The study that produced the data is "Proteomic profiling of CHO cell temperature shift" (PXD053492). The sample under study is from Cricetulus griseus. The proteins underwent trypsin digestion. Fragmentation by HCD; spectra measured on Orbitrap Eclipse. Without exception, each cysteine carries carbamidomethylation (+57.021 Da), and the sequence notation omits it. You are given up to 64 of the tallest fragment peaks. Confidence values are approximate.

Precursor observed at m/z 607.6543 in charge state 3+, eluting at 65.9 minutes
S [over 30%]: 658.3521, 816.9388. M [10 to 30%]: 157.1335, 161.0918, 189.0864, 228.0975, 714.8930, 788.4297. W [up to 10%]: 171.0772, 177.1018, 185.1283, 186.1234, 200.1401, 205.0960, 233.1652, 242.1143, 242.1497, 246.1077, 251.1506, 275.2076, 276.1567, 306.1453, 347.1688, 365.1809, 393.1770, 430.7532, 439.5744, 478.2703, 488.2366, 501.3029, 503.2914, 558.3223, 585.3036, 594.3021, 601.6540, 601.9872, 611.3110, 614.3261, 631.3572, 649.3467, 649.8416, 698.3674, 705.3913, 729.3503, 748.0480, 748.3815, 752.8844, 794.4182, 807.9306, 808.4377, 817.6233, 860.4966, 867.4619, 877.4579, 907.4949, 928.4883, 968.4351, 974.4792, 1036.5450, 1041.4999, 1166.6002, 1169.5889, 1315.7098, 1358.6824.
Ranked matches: {"STGFIPIREDFGPEKK": "99%"}
Bonds covered: 9 of 15
Ion assignments:
- a(2), 161.0918
- b(2)-H2O, 171.0772
- int. GF-CO, 177.1018
- b(2), 189.0864
- int. GF, 205.0960
- b(3)-H2O, 228.0975
- y(4)-H2O²⁺, 242.1497
- b(3), 246.1077
- y(2), 275.2076
- int. TGF, 306.1453
- a(4), 365.1809
- b(4), 393.1770
- y(4), 501.3029
- y(5), 558.3223
- b(6)-H2O, 585.3036
- precursor-H2O³⁺, 601.6540
- precursor-H2O³⁺ M+1, 601.9872
- int. PIRED, 611.3110
- y(11)-H2O²⁺, 649.3467
- y(11)-NH3²⁺, 649.8416
- y(11)²⁺, 658.3521
- y(6), 705.3913
- y(12)²⁺, 714.8930
- y(13)²⁺, 788.4297
- y(14)-H2O²⁺, 807.9306
- y(14)-H2O²⁺ M+1, 808.4377
- y(14)²⁺, 816.9388
- y(15)²⁺, 867.4619
- y(11), 1315.7098
Another precursor seems to contribute: ALSSEGKPYVTKEELYQNLTR (4+, m/z 607.32): b(2) 185.1283, b(5) 488.2366, y(4) 503.2914, y(6) 794.4182, y(7) 907.4949, y(8) 1036.5450